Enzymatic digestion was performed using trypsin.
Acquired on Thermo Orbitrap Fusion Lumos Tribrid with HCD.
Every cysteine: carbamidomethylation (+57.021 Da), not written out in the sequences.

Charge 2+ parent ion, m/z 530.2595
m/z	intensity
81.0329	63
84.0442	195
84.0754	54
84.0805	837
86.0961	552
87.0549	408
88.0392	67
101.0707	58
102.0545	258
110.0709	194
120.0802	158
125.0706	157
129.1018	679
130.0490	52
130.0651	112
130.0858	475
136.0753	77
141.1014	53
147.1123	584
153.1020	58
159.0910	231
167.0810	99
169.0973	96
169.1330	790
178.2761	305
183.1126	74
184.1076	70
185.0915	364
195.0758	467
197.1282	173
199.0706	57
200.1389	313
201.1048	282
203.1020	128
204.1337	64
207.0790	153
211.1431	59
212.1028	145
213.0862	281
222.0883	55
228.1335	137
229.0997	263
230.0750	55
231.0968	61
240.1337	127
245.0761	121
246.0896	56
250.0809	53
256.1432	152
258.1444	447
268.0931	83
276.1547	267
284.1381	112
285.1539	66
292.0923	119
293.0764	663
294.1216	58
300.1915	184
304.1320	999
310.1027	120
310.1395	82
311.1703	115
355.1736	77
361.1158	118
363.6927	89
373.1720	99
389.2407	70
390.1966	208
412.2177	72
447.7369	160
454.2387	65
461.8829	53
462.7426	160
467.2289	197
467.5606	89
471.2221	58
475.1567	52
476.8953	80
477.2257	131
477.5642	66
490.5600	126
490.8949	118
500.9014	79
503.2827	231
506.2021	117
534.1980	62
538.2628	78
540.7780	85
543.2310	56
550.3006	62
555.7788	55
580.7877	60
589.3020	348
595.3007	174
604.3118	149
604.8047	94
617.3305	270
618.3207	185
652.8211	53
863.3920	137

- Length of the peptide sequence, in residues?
  The peptide is 9 residues long.

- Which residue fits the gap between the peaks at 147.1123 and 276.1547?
  The gap amounts to 129.0424; the matching residue is glutamate (E) at residue mass 129.0426.

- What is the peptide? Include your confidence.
  PVNMDNLEK [secure]

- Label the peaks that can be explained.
  84.0442	imm(E-H2O)
84.0805	imm(K-NH3)
86.0961	imm(L/I)
87.0549	imm(N)
88.0392	imm(D)
102.0545	imm(E)
129.1018	y1-H2O
130.0858	y1-NH3
147.1123	y1
169.1330	a2
197.1282	b2
258.1444	y2-H2O
276.1547	y2
311.1703	b3
361.1158	int NMD
389.2407	y3
475.1567	int NMDN
503.2827	y4
863.3920	y7

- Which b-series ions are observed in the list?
  b2 and b3.